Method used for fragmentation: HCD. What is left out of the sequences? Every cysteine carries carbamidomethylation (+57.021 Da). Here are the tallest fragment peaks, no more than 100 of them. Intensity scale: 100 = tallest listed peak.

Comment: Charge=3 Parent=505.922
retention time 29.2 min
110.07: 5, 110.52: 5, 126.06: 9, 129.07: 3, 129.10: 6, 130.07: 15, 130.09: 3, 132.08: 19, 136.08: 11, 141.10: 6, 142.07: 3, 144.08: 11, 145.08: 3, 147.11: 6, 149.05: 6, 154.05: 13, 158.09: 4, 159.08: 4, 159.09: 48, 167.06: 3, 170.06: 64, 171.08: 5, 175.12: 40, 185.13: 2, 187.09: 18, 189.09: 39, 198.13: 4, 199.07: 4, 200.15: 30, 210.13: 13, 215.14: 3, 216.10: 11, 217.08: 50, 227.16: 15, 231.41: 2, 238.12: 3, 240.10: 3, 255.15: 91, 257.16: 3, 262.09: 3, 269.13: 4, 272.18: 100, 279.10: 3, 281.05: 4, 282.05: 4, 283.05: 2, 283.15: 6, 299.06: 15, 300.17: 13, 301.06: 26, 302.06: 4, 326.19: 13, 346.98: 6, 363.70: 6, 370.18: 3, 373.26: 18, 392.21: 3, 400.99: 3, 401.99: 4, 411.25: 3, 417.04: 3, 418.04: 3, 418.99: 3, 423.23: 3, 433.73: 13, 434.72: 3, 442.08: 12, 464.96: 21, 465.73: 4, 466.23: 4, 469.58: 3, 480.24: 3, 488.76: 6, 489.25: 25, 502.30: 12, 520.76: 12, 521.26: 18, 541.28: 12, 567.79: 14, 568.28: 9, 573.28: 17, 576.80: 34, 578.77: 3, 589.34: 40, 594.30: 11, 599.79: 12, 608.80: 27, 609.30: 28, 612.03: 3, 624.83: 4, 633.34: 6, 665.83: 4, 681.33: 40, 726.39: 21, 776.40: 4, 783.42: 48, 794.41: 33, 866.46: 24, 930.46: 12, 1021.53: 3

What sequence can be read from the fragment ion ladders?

For the precursor at m/z 505.922 in charge state 3+, the neutral mass is 1514.744 Da.

y fragments, read from the C-terminus, starting with one water and one proton (19.018):
y1 175.12: +156.10 = R
y3 373.26: +198.14 = a mass that would fit V + V
y4 502.30: +129.04 = E
y5 589.34: +87.04 = S
y6 726.39: +137.05 = H
y7 783.42: +57.03 = G
y8 930.46: +147.04 = M(+15.99)
Last y ion to MH+: 585.29 = an unread stretch

Combined: {585.29}M[Oxidation]GHSE{198.14}R. These steps give only the mass of each gap.

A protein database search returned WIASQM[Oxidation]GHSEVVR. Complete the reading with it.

WIASQ accounts for the 585.29 gap (calc. 585.291).
VV accounts for the 198.14 gap (calc. 198.137).
Whole peptide: calculated 1514.730 Da, measured 1514.744.

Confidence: 0.99
Fragment matches:
175.12	y1+
373.26	y3+
502.30	y4+
589.34	y5+
726.39	y6+
363.70	y6++
783.42	y7+
392.21	y7++
930.46	y8+
465.73	y8++
573.28	y10++
608.80	y11++
300.17	b2+
158.09	y1-NH3+
257.16	y2-NH3+
866.46	y8-CH4SO+
433.73	y8-CH4SO++
520.76	y9-H2O++
521.26	y9-NH3++
541.28	y10-CH4SO++
576.80	y11-CH4SO++
599.79	y11-H2O++
568.28	b5-H2O+
272.18	a2+
110.07	H immonium
159.09	W immonium
466.23	y8++ 13C
609.30	y11++ 13C